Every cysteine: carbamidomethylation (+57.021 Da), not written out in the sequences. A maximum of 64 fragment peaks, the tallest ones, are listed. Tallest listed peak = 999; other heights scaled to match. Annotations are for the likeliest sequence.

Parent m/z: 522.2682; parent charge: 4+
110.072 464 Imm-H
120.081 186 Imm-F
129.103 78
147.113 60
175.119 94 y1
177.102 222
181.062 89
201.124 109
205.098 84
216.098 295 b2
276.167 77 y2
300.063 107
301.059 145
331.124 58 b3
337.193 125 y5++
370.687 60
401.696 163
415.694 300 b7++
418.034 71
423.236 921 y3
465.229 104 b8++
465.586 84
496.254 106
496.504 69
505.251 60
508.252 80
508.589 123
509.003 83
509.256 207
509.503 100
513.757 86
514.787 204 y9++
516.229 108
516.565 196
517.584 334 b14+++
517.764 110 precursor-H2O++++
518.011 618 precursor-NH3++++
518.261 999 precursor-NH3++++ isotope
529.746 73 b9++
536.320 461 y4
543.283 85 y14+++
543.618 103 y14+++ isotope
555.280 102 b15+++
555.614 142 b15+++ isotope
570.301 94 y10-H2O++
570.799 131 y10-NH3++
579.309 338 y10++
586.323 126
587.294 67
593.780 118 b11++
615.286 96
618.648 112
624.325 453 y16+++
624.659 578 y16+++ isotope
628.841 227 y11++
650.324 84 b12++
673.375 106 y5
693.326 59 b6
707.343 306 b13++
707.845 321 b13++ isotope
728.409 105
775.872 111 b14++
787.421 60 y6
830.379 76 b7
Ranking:
* SQDKSFHVEGALNHIFTR (confidence 0.99)
Elemental formula: C92H140N28O28
Error: +2.2 ppm
Matched intensity: 75%
Bond coverage: 14 of 17
Measured neutral mass: 2085.044 Da

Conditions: Sample: Homo sapiens. Protease for the digest: trypsin. Tandem mass spectra were obtained by HCD.